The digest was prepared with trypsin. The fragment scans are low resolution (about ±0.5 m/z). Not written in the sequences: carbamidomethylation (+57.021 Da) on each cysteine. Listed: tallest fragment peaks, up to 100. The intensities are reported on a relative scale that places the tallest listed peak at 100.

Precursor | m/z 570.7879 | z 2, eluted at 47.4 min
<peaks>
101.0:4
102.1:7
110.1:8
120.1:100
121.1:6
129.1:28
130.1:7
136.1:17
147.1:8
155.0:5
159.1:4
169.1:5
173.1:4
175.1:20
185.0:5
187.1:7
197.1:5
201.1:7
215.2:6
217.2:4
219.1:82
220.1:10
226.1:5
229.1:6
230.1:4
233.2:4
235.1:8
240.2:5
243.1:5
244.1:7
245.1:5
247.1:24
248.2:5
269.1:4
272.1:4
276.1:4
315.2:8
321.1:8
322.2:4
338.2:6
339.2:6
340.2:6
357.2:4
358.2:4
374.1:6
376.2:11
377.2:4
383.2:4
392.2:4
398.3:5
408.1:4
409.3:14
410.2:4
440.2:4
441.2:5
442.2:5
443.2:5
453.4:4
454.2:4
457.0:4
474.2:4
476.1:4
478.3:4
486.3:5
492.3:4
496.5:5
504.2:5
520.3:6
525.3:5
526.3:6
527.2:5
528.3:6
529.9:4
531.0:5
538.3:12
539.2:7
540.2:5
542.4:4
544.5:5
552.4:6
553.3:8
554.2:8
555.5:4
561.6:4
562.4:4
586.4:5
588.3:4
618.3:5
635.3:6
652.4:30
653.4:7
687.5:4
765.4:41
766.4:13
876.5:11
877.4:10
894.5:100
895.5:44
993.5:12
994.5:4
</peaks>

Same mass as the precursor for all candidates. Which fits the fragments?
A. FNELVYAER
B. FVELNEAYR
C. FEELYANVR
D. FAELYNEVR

Choice B, FVELNEAYR.

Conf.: firm
Fragment ions: 175.1 y1, 338.2 y2, 409.3 y3, 538.3 y4, 652.4 y5, 765.4 y6, 894.5 y7, 993.5 y8, 247.1 b2, 376.2 b3, 321.1 y2-NH3, 392.2 y3-NH3, 520.3 y4-H2O, 876.5 y7-H2O, 229.1 b2-H2O, 219.1 a2, 136.1 imm(Y), 377.2 b3 13C, 410.2 y3 13C, 653.4 y5 13C, 766.4 y6 13C, 895.5 y7 13C, 994.5 y8 13C